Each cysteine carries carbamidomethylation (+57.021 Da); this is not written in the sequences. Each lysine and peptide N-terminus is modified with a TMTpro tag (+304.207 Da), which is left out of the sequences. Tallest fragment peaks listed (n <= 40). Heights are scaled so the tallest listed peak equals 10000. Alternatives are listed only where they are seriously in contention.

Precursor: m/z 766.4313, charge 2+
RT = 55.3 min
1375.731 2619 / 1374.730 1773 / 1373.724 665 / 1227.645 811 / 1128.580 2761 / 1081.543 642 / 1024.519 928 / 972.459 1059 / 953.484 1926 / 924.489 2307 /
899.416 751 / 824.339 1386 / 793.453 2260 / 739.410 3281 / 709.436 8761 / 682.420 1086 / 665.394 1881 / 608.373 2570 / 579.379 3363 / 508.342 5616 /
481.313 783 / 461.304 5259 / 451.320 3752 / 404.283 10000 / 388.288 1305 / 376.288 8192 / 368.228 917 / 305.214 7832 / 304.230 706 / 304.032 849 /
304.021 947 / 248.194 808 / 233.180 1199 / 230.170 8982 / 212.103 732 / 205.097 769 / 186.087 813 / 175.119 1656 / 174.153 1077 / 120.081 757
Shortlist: {"VGFGQCAGK": 0.99}
Calculated mass: 1530.8474 Da | Precursor error: +0.4 ppm | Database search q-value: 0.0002 | Protein match: Fumarylacetoacetase (Fah, P25093) | Protein positions: 403-411 | Observed mass: 1530.848 Da
Ions assigned: 120.08 immonium F; 186.09 int GQ; 205.10 int GF; 305.21 tag ion; 376.29 a1; 404.28 b1; 451.32 y1; 461.30 b2; 508.34 y2; 579.38 y3; 608.37 b3; 665.39 b4; 739.41 y4; 793.45 b5; 924.49 y6; 953.48 b6; 1024.52 b7; 1081.54 b8; 1128.58 y8

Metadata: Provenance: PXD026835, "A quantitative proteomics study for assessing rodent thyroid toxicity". Organism(s): Rattus norvegicus. Sample details: strain: Wistar (RjHan:WI), male; material: liver; fraction: 1. The peptides come from proteins digested with trypsin. The fragmentation method was HCD, and the measurements were made on Q Exactive HF.